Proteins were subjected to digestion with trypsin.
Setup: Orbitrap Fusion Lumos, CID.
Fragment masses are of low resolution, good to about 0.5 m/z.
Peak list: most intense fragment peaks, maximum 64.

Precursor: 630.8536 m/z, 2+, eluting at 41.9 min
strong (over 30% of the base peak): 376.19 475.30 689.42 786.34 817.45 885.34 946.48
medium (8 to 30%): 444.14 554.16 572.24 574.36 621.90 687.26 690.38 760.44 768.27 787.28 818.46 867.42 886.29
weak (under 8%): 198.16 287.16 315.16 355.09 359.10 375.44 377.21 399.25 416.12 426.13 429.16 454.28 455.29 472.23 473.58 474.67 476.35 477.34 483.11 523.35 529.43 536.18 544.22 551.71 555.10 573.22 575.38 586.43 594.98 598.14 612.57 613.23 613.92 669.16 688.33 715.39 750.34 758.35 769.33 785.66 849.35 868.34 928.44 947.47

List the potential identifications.
ASGVEGADVVK(tmt) (0.99)

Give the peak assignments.
198.16,b(3)-H2O
287.16,a(4)
315.16,b(4)
376.19,y(1)
377.21,y(1) isotope
426.13,b(5)-H2O
444.14,b(5)
475.30,y(2)
476.35,y(2) isotope
483.11,b(6)-H2O
544.22,a(7)
554.16,b(7)-H2O
555.10,b(7)-H2O isotope
572.24,b(7)
573.22,b(7) isotope
574.36,y(3)
575.38,y(3) isotope
621.90,precursor-H2O^2
669.16,b(8)-H2O
687.26,b(8)
688.33,b(8) isotope
689.42,y(4)
690.38,y(4) isotope
758.35,a(9)
760.44,y(5)
768.27,b(9)-H2O
769.33,b(9)-H2O isotope
786.34,b(9)
787.28,b(9) isotope
817.45,y(6)
818.46,y(6) isotope
867.42,b(10)-H2O
868.34,b(10)-H2O isotope
885.34,b(10)
886.29,b(10) isotope
928.44,y(7)-H2O
946.48,y(7)
947.47,y(7) isotope

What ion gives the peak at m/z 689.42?
The peak at m/z 689.42 is assigned to y(4), which represents the last 4 residues (DVVK), charge 1+.

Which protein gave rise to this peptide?
Hexokinase-1 (HK1, P19367), residues 177 to 187.

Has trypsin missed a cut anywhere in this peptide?
None.